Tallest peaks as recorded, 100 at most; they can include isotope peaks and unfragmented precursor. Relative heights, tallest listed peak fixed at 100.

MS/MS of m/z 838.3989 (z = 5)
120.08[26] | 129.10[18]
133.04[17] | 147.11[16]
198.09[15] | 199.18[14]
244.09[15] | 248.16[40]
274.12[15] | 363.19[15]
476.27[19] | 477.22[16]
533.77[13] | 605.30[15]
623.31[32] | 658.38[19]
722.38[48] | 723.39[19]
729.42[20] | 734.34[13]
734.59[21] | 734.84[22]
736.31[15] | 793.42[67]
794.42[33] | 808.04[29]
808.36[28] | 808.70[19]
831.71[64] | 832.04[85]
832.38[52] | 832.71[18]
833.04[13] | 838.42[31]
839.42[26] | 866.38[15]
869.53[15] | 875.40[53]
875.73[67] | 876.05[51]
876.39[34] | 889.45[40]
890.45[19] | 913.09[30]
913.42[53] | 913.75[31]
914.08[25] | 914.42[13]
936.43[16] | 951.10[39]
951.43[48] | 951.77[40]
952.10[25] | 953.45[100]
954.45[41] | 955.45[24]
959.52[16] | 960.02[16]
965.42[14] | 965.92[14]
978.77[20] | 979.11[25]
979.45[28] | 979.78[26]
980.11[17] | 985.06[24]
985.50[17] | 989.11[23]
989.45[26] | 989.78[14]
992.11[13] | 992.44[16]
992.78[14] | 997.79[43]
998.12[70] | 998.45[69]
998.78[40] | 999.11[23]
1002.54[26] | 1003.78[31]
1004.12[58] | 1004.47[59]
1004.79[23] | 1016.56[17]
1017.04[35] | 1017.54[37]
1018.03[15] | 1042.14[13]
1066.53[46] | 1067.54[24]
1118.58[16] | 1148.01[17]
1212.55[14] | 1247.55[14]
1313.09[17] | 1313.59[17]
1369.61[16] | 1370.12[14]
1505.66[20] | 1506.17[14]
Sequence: FNFSHGSHEYHQETLDNLHQAMLNTGILC(cam)AVM(ox)LDTK
Certainty: 0.99
Mods: carbamidomethylation on C29 and oxidation on M32
Calculated mass: 4186.9299 Da
Intensity explained: 56%
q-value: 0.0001
Protein match: Pyruvate kinase (AXX17_At5g55530, A0A178UH02)
Protein positions: 39-74
Taxon: Arabidopsis thaliana
Peak assignments: immonium F at 120.08, y1-H2O at 129.10, immonium C(cam) at 133.04, y1 at 147.11, y2 at 248.16, internal-LC(cam) at 274.12, y3 at 363.19, y4 at 476.27, y8^2 at 477.22, y9^2 at 533.77, y5-H2O at 605.30, y5 at 623.31, y6-CH4SO at 658.38, y6 at 722.38, y6 iso1 at 723.39, b12^2 at 736.31, y7 at 793.42, y7 iso1 at 794.42, b20^3 at 808.04, b21^3 at 831.71, b21^3 iso1 at 832.04, b21^3 iso2 at 832.38, b21^3 iso3 at 832.71, b22^3 at 875.40, b22^3 iso1 at 875.73, b22^3 iso2 at 876.05, b22^3 iso3 at 876.39, y8-CH4SO at 889.45, y8-CH4SO iso1 at 890.45, b23^3 at 913.09, b23^3 iso1 at 913.42, b23^3 iso2 at 913.75, b23^3 iso3 at 914.08, y8-NH3 at 936.43, b24^3 at 951.10, b24^3 iso1 at 951.43, b24^3 iso2 at 951.77, b24^3 iso3 at 952.10, y8 at 953.45, y8 iso1 at 954.45, y8 iso2 at 955.45, b16^2 at 965.42, b16^2 iso1 at 965.92, y9-CH4SO at 1002.54, b26^3 at 1003.78, y9 at 1066.53, y9 iso1 at 1067.54

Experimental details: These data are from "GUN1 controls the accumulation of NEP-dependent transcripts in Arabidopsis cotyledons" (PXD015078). The sample was sourced from Arabidopsis thaliana. Conditions of this sample: strain: Col-0; genotype: wild type; material: seedlings (cotyledons); treatment: lincomycin; time: 6 days after sowing; extract: soluble protein fraction. Proteins were cut into peptides with trypsin. The experiment used Q Exactive as its mass spectrometer.